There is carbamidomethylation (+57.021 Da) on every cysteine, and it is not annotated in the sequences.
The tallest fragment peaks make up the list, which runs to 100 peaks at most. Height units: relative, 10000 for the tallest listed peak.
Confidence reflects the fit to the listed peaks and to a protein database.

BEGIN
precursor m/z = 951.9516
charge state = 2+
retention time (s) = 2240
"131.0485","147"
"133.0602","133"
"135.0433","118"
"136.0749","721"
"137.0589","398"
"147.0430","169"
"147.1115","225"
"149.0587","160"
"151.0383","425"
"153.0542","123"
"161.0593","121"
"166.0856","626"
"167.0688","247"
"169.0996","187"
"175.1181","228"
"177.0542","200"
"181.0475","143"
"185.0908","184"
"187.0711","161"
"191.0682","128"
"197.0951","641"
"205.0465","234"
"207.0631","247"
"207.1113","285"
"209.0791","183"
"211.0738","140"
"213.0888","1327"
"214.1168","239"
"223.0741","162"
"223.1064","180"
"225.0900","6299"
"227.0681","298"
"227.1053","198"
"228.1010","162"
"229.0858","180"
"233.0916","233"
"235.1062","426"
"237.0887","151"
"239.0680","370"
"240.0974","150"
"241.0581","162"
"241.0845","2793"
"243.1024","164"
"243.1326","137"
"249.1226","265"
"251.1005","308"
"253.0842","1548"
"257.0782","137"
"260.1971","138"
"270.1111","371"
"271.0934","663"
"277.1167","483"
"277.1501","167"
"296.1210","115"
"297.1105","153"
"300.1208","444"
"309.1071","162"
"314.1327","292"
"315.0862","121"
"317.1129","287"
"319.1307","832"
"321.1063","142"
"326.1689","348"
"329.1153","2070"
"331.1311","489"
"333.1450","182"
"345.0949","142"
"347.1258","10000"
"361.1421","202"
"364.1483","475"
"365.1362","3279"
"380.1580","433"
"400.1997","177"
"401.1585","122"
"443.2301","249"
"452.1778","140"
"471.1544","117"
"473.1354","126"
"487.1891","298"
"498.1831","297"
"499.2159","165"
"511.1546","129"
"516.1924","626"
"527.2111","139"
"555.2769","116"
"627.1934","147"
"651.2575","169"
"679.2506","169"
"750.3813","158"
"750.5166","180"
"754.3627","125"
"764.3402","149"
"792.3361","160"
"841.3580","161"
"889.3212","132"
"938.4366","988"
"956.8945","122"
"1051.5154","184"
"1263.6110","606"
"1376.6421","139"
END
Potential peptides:
- YSFELPDIPSESDYLK (confidence 0.90)
PTMs: none | Elemental formula: C88H127N17O30 | Precursor error: -2.5 ppm | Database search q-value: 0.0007 | Organism: Saccharomyces cerevisiae | Order not shown by the fragments: Y1-S2, F3-E4, P6-D7, P9-S10, E11-Y14
Peak assignments:
147.1115: y1
260.1971: y2
754.3627: y6
938.4366: y8
1051.5154: y9
1263.6110: y11
251.1005: b2
527.2111: b4
233.0916: b2-18
380.1580: b3-18
223.1064: a2
499.2159: a4
136.0749: immonium Y

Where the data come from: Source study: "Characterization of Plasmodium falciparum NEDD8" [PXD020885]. This one is from Saccharomyces cerevisiae. Recorded for this sample: strain: BY4741; material: anti-HA immunoprecipitate of cell lysate; genotype: rub1 deletion expressing HA-tagged P. falciparum NEDD8; treatment: anti-HA immunoprecipitation; medium: YPD; extract: in-gel tryptic digest. Digestion was done with trypsin. MS/MS on Q Exactive HF, fragmentation by HCD.